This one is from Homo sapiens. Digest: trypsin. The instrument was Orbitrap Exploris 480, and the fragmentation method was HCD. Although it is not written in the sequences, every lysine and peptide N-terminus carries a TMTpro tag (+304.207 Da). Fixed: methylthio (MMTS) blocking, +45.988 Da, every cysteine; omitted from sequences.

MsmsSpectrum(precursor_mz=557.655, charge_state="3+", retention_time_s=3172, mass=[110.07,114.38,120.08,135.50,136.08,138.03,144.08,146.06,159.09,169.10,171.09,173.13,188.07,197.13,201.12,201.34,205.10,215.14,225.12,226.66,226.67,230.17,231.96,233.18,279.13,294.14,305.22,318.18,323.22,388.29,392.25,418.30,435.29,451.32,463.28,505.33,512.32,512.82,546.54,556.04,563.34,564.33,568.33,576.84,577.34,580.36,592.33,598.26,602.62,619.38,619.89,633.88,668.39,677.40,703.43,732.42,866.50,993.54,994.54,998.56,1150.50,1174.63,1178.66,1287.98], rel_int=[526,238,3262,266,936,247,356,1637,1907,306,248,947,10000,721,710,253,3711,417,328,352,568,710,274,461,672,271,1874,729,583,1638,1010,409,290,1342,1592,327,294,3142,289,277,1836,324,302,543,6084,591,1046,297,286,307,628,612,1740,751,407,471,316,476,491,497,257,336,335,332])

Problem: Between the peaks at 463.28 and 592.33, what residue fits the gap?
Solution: Spacing 129.05 -> glutamate (E), residue mass 129.04.

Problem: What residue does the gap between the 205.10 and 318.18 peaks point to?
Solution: The residue matching the gap of 113.08 is leucine or isoleucine (L/I), residue mass 113.08.

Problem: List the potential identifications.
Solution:
  SAEKEISLW	99%

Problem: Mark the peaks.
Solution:
- Imm-W, 159.09
- y1, 205.10
- whole tag, 305.22
- y2, 318.18
- b1, 392.25
- a2, 435.29
- b2, 463.28
- b4^2, 512.82
- a3, 564.33
- b5-H2O^2, 568.33
- b5^2, 577.34
- b3, 592.33
- b6^2, 633.88
- b7-H2O^2, 668.39
- b7^2, 677.40